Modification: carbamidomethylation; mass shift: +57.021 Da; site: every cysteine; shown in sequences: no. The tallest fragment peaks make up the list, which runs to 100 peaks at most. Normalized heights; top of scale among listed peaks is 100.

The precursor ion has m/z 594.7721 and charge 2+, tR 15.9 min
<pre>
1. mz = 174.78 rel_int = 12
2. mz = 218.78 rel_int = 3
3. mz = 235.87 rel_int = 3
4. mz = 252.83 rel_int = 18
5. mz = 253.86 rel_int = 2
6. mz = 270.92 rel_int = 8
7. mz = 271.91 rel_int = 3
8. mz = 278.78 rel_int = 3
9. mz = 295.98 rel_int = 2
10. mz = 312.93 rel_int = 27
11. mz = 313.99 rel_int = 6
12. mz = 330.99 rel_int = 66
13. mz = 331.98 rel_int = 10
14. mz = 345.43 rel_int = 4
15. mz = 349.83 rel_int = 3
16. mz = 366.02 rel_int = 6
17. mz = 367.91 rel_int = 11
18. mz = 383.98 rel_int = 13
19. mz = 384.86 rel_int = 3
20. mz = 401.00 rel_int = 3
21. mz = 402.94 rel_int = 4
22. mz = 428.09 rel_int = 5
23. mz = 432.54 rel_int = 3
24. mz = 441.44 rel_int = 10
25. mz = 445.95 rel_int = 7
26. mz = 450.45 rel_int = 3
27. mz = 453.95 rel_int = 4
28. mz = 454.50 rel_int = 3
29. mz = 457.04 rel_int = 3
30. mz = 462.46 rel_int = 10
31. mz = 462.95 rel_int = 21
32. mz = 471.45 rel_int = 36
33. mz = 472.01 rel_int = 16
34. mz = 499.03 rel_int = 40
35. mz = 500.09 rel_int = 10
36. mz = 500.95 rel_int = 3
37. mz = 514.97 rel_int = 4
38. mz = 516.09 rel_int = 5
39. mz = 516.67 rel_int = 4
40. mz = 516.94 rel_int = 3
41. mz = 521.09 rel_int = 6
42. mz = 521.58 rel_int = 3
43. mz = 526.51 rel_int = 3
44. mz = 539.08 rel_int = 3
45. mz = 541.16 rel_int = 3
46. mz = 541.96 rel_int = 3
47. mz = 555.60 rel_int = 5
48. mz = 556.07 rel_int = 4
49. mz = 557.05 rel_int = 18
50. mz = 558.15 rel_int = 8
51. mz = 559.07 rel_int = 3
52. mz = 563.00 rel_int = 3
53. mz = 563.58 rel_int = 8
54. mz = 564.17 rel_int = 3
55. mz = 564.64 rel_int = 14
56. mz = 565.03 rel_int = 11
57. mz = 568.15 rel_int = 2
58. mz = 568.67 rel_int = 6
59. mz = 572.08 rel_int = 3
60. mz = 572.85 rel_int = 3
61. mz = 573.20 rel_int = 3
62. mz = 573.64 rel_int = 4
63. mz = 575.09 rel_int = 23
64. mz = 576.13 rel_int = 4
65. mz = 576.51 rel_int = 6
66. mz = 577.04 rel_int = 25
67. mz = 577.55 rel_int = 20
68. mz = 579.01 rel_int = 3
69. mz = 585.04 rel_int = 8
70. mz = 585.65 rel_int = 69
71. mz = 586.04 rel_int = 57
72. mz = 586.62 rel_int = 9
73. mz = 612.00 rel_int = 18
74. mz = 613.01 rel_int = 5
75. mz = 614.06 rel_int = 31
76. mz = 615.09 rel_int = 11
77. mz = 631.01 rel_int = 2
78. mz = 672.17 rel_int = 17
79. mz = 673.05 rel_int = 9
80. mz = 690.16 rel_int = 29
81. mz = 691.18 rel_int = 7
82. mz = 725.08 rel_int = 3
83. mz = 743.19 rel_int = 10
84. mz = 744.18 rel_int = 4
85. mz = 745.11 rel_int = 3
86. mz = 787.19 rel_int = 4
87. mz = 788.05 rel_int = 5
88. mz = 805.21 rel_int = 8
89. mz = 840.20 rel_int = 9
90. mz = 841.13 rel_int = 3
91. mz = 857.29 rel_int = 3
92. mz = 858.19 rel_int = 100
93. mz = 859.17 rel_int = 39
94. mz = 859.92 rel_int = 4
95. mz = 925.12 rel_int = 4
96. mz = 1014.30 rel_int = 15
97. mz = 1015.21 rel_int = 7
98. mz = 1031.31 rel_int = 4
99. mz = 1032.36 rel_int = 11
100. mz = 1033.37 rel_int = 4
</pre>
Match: FVHDDEDRR
Confidence: almost certain
Mods: none | Formula: C49H73N17O18 | Explained intensity: 54% | Backbone bonds with an ion: 7 of 8 | Measured neutral mass: 1187.530 Da | Order taken from the database: F1-V2
Identified fragments:
858.19 → b7+
585.65 → precursor-H2O++
330.99 → y2+
499.03 → b4+
859.17 → b7+ iso1
471.45 → y7++
614.06 → b5+
690.16 → y5+
575.09 → y4+
557.05 → y4-H2O+
672.17 → y5-H2O+
1014.30 → b8+
383.98 → b3+
615.09 → b5+ iso1
500.09 → b4+ iso1
743.19 → b6+
673.05 → y5-H2O+ iso1
840.20 → b7-H2O+
805.21 → y6+
691.18 → y5+ iso1
1015.21 → b8+ iso1
366.02 → b3-H2O+
428.09 → y3-H2O+
576.13 → y4+ iso1
787.19 → y6-H2O+
744.18 → b6+ iso1
725.08 → b6-H2O+
384.86 → b3+ iso1
841.13 → b7-H2O+ iso1

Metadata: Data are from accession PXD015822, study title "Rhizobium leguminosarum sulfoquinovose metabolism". The sample originates from Rhizobium cf. leguminosarum. Sample details: material: whole cell lysate; treatment: sulfoquinovose. Protease: trypsin. Recorded with CID fragmentation (instrument: LTQ Orbitrap Elite). Fragment m/z values are accurate only to about 0.5.